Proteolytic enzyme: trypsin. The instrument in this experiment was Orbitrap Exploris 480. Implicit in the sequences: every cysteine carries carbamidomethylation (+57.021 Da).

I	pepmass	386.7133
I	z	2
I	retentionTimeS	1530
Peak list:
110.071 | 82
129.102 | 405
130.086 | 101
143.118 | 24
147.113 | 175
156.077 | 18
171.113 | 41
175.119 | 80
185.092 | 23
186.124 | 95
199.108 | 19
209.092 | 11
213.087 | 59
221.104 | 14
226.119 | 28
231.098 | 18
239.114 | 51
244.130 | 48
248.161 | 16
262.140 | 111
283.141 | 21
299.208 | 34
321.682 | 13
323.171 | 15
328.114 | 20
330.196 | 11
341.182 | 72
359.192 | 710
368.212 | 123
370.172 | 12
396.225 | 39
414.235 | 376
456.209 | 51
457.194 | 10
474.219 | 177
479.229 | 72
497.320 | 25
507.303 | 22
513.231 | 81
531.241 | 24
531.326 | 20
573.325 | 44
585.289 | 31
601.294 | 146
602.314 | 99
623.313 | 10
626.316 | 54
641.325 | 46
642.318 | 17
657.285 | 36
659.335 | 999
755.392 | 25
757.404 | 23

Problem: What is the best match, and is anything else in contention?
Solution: LGKDPDK
ID confidence: 99%

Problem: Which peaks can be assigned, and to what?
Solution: y1 at 147.113, y2 at 262.140, y3 at 359.192, y4 at 474.219, y5 at 602.314, y6 at 659.335, b2 at 171.113, b3 at 299.208, b4 at 414.235, b6 at 626.316, y1-H2O at 129.102, y1-NH3 at 130.086, y2-H2O at 244.130, y3-H2O at 341.182, y4-H2O at 456.209, y4-NH3 at 457.194, y5-NH3 at 585.289, y6-H2O at 641.325, b4-H2O at 396.225, b4-NH3^2 at 199.108, a2 at 143.118, DP-CO internal at 185.092, GK internal at 186.124, DP internal at 213.087, DPD internal at 328.114